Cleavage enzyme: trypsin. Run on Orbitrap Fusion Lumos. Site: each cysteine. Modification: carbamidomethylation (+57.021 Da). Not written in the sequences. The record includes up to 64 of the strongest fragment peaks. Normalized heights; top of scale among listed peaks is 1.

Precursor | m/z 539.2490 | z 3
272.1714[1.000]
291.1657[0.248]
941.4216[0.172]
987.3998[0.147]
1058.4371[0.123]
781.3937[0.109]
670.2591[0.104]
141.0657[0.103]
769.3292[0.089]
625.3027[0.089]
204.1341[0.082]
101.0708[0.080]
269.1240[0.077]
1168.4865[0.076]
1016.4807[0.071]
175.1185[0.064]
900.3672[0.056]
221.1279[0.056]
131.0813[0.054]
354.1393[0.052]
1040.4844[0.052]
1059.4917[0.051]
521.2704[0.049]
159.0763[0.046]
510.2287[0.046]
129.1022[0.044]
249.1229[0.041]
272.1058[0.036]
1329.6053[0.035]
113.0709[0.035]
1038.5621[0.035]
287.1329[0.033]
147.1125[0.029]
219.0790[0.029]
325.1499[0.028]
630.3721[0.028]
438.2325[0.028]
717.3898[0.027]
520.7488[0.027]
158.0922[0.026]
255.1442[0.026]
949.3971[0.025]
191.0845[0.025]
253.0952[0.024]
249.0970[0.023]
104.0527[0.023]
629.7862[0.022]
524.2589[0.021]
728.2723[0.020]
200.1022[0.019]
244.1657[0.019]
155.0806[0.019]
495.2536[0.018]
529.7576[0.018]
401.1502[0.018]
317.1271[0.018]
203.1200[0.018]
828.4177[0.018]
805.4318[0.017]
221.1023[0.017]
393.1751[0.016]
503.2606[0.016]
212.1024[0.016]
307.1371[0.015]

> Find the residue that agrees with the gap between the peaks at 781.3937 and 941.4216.
A residue mass of 160.0306, that of cysteine (C) with carbamidomethylation, matches the observed gap of 160.0279.

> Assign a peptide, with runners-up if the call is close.
GTQASMVCGVTHDPR 99%

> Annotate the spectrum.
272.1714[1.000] y2
291.1657[0.248] unknown
941.4216[0.172] y8
987.3998[0.147] unknown
1058.4371[0.123] unknown
781.3937[0.109] y7
670.2591[0.104] unknown
141.0657[0.103] b2-H2O
769.3292[0.089] unknown
625.3027[0.089] y5
204.1341[0.082] unknown
101.0708[0.080] immonium Q
269.1240[0.077] b3-H2O
1168.4865[0.076] unknown
1016.4807[0.071] unknown
175.1185[0.064] y1
900.3672[0.056] unknown
221.1279[0.056] unknown
131.0813[0.054] a2
354.1393[0.052] int. THD
1040.4844[0.052] y9
1059.4917[0.051] unknown
521.2704[0.049] unknown
159.0763[0.046] b2
510.2287[0.046] unknown
129.1022[0.044] unknown
249.1229[0.041] unknown
272.1058[0.036] unknown
1329.6053[0.035] y12
113.0709[0.035] unknown
1038.5621[0.035] unknown
287.1329[0.033] b3
147.1125[0.029] unknown
219.0790[0.029] int. SM
325.1499[0.028] unknown
630.3721[0.028] unknown
438.2325[0.028] unknown
717.3898[0.027] unknown
520.7488[0.027] y9++
158.0922[0.026] y1-NH3
255.1442[0.026] y2-NH3
949.3971[0.025] unknown
191.0845[0.025] int. SM-CO
253.0952[0.024] unknown
249.0970[0.023] unknown
104.0527[0.023] immonium M
629.7862[0.022] y11++
524.2589[0.021] y4
728.2723[0.020] unknown
200.1022[0.019] int. QA
244.1657[0.019] unknown
155.0806[0.019] unknown
495.2536[0.018] unknown
529.7576[0.018] unknown
401.1502[0.018] unknown
317.1271[0.018] int. VCG
203.1200[0.018] unknown
828.4177[0.018] unknown
805.4318[0.017] unknown
221.1023[0.017] unknown
393.1751[0.016] unknown
503.2606[0.016] unknown
212.1024[0.016] unknown
307.1371[0.015] unknown

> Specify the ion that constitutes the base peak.
The m/z 272.1714 peak is y2, meaning the last 2 residues (PR), charge 1+.

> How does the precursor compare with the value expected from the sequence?
The theoretical value, m/z 539.2487, yields a relative error of +0.6 ppm.

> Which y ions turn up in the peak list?
y1, y2, y4, y5, y7, y8, y9, y11 and y12.